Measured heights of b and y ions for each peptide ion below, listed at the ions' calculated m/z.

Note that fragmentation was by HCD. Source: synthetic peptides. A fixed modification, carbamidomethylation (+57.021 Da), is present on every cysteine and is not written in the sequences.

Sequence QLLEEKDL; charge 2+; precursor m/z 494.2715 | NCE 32
132.1019 ... 85 (y1)
242.1499 ... 38 (b2)
247.1288 ... 36 (y2)
373.7002 ... 26 (y6^2)
375.2238 ... 100 (y3)
428.7242 ... 29 (b7^2)
504.2664 ... 88 (y4)
633.3090 ... 92 (y5)
746.3931 ... 91 (y6)

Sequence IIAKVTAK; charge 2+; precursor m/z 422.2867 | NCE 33
147.1128 ... 27 (y1)
218.1499 ... 7 (y2)
227.1754 ... 16 (b2)
273.6841 ... 2 (y5^2)
298.2125 ... 2 (b3)
309.2027 ... 6 (y6^2)
319.1976 ... 32 (y3)
365.7447 ... 16 (y7^2)
418.2660 ... 22 (y4)
525.3759 ... 2 (b5)
546.3610 ... 16 (y5)
617.3981 ... 100 (y6)
697.4607 ... 1 (b7)
730.4822 ... 34 (y7)

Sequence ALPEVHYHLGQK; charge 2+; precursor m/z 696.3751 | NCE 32
147.1128 ... 6 (y1)
185.1284 ... 5 (b2)
275.1714 ... 2 (y2)
332.1928 ... 10 (y3)
411.2238 ... 1 (b4)
441.7327 ... 5 (y7^2)
445.2769 ... 8 (y4)
491.2669 ... 10 (y8^2)
555.7881 ... 4 (y9^2)
582.3358 ... 12 (y5)
604.3146 ... 100 (y10^2)
660.8566 ... 3 (y11^2)
745.3992 ... 15 (y6)
882.4581 ... 18 (y7)
947.4734 ... 1 (b8)
981.5265 ... 10 (y8)
1110.5691 ... 4 (y9)
1207.6218 ... 17 (y10)

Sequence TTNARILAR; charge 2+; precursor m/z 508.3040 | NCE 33
175.1190 ... 100 (y1)
203.1026 ... 21 (b2)
246.1561 ... 12 (y2)
317.1456 ... 5 (b3)
350.2348 ... 6 (y6^2)
359.2401 ... 11 (y3)
388.1827 ... 3 (b4)
407.2563 ... 5 (y7^2)
457.7802 ... 11 (y8^2)
472.3242 ... 23 (y4)
544.2838 ... 8 (b5)
657.3679 ... 5 (b6)
770.4519 ... 15 (b7)
813.5054 ... 20 (y7)
841.4890 ... 37 (b8)

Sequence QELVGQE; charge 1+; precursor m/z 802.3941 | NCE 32
258.1085 ... 88 (b2)
276.1190 ... 13 (y2)
333.1405 ... 17 (y3)
371.1925 ... 100 (b3)
432.2089 ... 12 (y4)
470.2609 ... 14 (b4)
527.2824 ... 6 (b5)
545.2930 ... 9 (y5)
655.3409 ... 5 (b6)